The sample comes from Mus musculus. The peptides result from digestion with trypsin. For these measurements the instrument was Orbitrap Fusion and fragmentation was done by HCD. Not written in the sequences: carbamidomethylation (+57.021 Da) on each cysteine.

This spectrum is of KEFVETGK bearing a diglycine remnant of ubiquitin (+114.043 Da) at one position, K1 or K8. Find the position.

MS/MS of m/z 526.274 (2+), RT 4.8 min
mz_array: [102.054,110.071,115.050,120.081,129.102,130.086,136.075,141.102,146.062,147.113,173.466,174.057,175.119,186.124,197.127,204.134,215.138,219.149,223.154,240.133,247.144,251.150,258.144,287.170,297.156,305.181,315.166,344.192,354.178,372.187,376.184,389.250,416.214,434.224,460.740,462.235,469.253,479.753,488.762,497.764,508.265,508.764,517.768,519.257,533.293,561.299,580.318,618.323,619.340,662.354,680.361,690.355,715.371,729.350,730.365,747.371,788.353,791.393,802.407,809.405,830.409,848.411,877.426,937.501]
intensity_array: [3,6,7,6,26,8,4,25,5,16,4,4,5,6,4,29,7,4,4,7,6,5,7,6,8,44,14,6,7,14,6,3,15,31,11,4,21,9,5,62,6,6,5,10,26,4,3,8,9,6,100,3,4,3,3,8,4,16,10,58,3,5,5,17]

The residue carrying it is K1: K[GG]EFVETGK. The fragment evidence, y3 at 305.181, y6 at 680.361 and y7 at 809.405, agrees with K1 but not with K8.

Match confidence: near certain, 99%
Peak assignments:
y1	147.113
y2	204.134
y3	305.181
y4	434.224
y5	533.293
y6	680.361
y7	809.405
b2	372.187
b3	519.257
b4	618.323
b5	747.371
b6	848.411
y1-H2O	129.102
y1-NH3	130.086
y2-H2O	186.124
y3-H2O	287.170
y4-H2O	416.214
y5-H2O 2+	258.144
y6-H2O	662.354
y7-H2O	791.393
b2-H2O	354.178
b5-H2O	729.350
b6-H2O	830.409
a2	344.192
internal FV-CO	219.149
internal FV	247.144
internal EFV	376.184
immonium E	102.054
immonium F	120.081